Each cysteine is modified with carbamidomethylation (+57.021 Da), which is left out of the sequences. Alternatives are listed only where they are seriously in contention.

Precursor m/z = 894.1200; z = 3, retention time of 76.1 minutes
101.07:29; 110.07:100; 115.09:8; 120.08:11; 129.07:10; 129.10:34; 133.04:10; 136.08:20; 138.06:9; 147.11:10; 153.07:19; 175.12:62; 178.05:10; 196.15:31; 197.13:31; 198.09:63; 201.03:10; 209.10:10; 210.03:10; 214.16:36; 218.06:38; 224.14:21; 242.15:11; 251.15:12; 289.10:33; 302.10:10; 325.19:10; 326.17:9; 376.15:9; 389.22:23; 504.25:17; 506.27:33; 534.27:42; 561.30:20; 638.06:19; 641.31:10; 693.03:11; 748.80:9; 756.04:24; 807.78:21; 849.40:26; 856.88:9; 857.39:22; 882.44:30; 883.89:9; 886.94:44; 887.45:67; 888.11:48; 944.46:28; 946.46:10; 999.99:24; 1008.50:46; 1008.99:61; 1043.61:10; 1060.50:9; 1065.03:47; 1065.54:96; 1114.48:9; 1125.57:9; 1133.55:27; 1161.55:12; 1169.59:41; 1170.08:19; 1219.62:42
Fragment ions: 110.07 imm. H, 1065.54 y(18)^2+ 13C, 887.45 y(15)^2+ 13C, 175.12 y(1), 888.11 parent-NH3^3+, 1065.03 y(18)^2+, 1008.50 y(17)^2+, 886.94 y(15)^2+, 534.27 b(5)-NH3, 1219.62 y(21)^2+, 214.16 a(2), 101.07 a(1), 944.46 y(16)^2+, 1133.55 y(19)^2+, 999.99 y(17)-NH3^2+, 224.14 b(2)-H2O, 561.30 y(5), 1161.55 y(10), 251.15 internal-HL, 242.15 b(2), 209.10 internal-AH, 325.19 b(3)-H2O, 946.46 y(8), 326.17 b(3)-NH3, 1060.50 y(9)
Call: QLTAHLQDVNRELTNQQEASVER at M+1
ID confidence: good
Modified residues: none
Bond coverage: 11 of 22
Source protein: Dynactin subunit 1 (DCTN1, Q14203)
Protein positions: 522-544
Neutral mass: 2679.338 Da (M+1 peak)
Residues whose order the peaks leave open: Q1-L2, T3-A4, V9-L13, Q16-E18, A19-E22

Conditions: Source species: Homo sapiens. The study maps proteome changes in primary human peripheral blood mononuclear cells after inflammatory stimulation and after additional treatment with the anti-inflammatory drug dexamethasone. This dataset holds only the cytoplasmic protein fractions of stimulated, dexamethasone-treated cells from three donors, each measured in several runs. The sample: material: peripheral blood mononuclear cells; treatment: inflammatory stimulation plus dexamethasone; extract: cytoplasmic proteins. The sample was digested using trypsin. Fragmentation mode: HCD.